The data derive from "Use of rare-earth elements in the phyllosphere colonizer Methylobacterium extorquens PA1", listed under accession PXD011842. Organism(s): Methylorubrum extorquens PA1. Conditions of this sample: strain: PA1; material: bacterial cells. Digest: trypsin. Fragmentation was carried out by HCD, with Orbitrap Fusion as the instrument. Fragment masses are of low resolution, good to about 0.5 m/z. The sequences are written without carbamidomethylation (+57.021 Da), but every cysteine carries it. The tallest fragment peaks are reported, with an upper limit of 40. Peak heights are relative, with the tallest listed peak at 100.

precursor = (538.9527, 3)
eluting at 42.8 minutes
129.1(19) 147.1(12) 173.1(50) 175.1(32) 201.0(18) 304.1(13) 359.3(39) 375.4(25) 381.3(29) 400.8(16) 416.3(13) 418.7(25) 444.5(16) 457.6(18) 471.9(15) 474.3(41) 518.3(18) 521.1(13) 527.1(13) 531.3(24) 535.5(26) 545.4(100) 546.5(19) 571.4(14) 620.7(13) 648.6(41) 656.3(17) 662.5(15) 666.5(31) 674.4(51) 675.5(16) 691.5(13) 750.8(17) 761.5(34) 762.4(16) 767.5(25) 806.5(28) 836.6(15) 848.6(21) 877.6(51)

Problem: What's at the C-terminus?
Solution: That is arginine (R).

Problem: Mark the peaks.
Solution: y1 +R at 175.1; y3 +LA at 359.3; y4 +D at 474.3; y5 +A at 545.4; y6 +E at 674.4; y7 +S at 761.5; y8 +S at 848.6; b6 at 666.5; b7 +T at 767.5; b11++ at 571.4; b6-H2O at 648.6; b7-H2O++ at 375.4; b10-H2O++ at 527.1; b3-H2O or y7++ at 381.3; y5 isotope at 546.5; y6 isotope at 675.5; y7 isotope at 762.4

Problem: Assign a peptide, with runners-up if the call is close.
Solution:
- ELRPGLTSSEADLAR, probability 99%